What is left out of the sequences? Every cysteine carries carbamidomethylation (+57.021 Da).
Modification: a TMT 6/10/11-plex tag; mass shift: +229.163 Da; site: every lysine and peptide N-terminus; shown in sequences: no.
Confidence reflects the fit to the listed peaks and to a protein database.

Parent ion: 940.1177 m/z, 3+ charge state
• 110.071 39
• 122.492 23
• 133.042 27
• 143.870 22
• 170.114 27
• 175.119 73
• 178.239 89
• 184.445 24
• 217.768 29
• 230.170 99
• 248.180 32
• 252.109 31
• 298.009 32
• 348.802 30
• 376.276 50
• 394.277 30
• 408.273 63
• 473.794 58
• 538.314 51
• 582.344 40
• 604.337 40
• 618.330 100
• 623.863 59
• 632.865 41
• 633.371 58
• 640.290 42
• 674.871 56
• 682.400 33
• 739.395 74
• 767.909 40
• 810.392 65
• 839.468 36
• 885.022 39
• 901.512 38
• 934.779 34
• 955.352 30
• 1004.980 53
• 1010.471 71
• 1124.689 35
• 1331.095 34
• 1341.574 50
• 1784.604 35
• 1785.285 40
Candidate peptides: {"DKLMECLEGNCAEGLGMNYR": "99%"}
Modified residues: only the fixed ones | Molecular formula: C111[13C]8H194N30[15N]2O38S4 | Precursor error: -0.4 ppm | Intensity explained: 47% | Cleavages seen: 11 of 19 | Protein match: Prothrombin (F2, A0ABI7XSQ2) | Residues: 99-118 | Precursor neutral mass: 2817.331 Da | Order not shown by the fragments: D1-L3, N10-C11, A12-E13, G14-L15, G16-Y19
Assigned peaks: immonium C(cam) = 133.042; y1+ = 175.119; whole tag = 230.170; b3++ = 408.273; b4++ = 473.794; b5++ = 538.314; b6++ = 618.330; y5+ = 640.290; b7++ = 674.871; b8++ = 739.395; b9++ = 767.909; y7+ = 810.392; b13++ = 1004.980; y9+ = 1010.471; y12+ = 1341.574

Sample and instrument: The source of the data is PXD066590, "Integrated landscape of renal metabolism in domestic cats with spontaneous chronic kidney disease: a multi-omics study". The origin of the sample is Felis catus. Conditions of this sample: material: kidney medulla. Digestion of the proteins employed trypsin. MS instrument: Orbitrap Fusion Lumos.